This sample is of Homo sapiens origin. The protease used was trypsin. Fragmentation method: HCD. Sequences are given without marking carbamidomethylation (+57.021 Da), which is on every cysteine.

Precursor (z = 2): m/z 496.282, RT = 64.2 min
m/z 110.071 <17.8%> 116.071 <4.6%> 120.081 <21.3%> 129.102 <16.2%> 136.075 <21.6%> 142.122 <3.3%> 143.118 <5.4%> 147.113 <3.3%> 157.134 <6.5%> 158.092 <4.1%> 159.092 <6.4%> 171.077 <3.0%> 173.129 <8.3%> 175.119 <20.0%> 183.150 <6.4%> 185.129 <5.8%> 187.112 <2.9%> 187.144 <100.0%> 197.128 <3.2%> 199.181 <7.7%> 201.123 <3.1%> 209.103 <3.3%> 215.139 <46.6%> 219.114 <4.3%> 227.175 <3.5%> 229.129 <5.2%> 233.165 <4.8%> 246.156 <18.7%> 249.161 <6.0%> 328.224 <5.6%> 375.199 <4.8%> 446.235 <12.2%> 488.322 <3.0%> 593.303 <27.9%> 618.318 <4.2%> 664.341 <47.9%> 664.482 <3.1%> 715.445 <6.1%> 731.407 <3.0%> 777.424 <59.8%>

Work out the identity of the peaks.
mz,ion
120.081,Imm-F
157.134,int LA-CO
158.092,y1-NH3
175.119,y1
185.129,int LA
187.144,a2
197.128,b2-H2O
199.181,int LL-CO
215.139,b2
219.114,int AF
227.175,int LL
229.129,y2-NH3
246.156,y2
328.224,b3
375.199,y3
446.235,y4
593.303,y5
664.341,y6
777.424,y7

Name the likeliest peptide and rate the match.
1) TLLAFAEAR, probability 99%